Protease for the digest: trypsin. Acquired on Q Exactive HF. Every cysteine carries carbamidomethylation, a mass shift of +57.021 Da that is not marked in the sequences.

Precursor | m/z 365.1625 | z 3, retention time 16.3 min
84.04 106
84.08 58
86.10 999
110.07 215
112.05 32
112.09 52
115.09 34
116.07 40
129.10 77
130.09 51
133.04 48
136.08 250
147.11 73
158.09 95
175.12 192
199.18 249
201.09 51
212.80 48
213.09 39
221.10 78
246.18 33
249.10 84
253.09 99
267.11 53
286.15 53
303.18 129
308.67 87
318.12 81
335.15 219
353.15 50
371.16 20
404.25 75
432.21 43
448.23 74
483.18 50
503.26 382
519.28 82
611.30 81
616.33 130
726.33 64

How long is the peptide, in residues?
Its length is 8 residues.

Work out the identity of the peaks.
84.04: Imm-E-H2O
86.10: Imm-L/I
110.07: Imm-H
112.09: Imm-R-NH3
133.04: Imm-C(cam)
136.08: Imm-Y
158.09: y1-NH3
175.12: y1
213.09: b2-H2O
249.10: int EH-H2O
253.09: int HD
267.11: int EH
318.12: y2-NH3
335.15: y2
448.23: y3
483.18: b4
611.30: y4
726.33: y5

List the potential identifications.
* TEHDYLCR (prob. 99%)